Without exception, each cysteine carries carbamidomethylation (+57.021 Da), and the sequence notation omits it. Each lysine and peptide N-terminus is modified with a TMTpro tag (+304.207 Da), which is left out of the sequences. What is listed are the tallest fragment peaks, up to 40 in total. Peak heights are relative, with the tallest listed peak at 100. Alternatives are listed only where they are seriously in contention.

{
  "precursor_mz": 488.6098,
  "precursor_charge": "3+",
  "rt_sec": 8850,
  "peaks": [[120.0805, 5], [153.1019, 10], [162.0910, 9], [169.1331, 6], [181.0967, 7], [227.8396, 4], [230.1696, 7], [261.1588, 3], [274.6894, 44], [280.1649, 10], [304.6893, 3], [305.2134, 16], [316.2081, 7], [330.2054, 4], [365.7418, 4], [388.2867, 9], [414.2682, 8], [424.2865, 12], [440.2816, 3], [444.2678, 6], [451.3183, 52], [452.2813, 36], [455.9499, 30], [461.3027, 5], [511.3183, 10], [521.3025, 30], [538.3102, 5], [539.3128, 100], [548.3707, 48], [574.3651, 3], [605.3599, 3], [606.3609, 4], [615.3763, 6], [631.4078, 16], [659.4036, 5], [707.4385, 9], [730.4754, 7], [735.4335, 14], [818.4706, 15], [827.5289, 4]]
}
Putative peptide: FSPVT(ph)PK (99%)
Modified residues: phosphorylation on T5
Elemental formula: C53[13C]14H109N10[15N]4O19P
Bonds covered: 5 of 6
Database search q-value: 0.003
From protein: Zyxin (ZYX, Q15942)
Position in protein: 266-272
Protein's organism: Homo sapiens
Marked peaks:
  451.3183 y1
  548.3707 y2
  274.6894 y2^2
  452.2813 b1
  539.3128 b2
  735.4335 b4
  631.4078 y3-98
  316.2081 y3-98^2
  730.4754 y4-98
  365.7418 y4-98^2
  827.5289 y5-98
  414.2682 y5-98^2
  521.3025 b2-18
  818.4706 b5-98
  424.2865 a1
  511.3183 a2
  707.4385 a4
  455.9499 p-98^3
  120.0805 F immonium
  305.2134 tag ion

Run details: The sample material stems from Homo sapiens. The protease used was trypsin. Fragmentation by HCD.